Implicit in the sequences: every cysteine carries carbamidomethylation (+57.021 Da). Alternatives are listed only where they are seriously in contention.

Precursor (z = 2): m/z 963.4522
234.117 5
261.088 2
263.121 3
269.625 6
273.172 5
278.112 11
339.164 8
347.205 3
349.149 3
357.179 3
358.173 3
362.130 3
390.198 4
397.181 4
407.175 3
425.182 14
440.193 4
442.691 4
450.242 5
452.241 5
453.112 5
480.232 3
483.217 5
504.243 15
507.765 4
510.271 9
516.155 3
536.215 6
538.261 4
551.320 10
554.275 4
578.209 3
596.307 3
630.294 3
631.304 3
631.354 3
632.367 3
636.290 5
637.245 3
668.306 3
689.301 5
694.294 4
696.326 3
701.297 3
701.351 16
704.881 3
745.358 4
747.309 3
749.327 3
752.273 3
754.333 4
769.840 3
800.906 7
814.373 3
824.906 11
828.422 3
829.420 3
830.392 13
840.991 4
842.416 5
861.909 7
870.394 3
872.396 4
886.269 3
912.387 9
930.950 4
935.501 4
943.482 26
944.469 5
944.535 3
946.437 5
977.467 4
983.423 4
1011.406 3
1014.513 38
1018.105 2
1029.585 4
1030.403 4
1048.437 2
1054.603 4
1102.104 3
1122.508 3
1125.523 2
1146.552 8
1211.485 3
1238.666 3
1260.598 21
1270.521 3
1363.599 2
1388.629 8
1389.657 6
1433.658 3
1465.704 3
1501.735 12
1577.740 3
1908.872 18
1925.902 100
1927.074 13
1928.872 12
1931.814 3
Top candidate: YNFLENMALENHGFAR
Match probability: 0.99
Modifications: none
Cleavages seen: 9 of 15
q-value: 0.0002
Protein: Inter-alpha-trypsin inhibitor heavy chain H3 (ITIH3, Q06033)
Location: 433-448
Taxon: Homo sapiens
Observed mass: 1924.890 Da
Cleavage: one end was not made by the enzyme
Stretches of unproven order: Y1-N2, N6-M7, N11-H12, G13-R16
Ions assigned:
261.088: b2-NH3
278.112: b2
339.164: int. LEN-H2O
357.179: int. LEN
397.181: a3
407.175: b3-H2O
425.182: b3
450.242: y4
504.243: int. NFLE
507.765: y9²⁺
510.271: a4
538.261: b4
630.294: y11²⁺
701.351: y6
824.906: y14²⁺
830.392: y7
912.387: b7
943.482: y8
983.423: b8
1014.513: y9
1388.629: y12
1501.735: y13
1925.902: precursor

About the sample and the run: Sample from Homo sapiens. Proteolysis was carried out with trypsin. Instrument used: timsTOF Pro. Peaks come from MaxQuant's processed lists, in which most multiply charged fragments are given as 1+.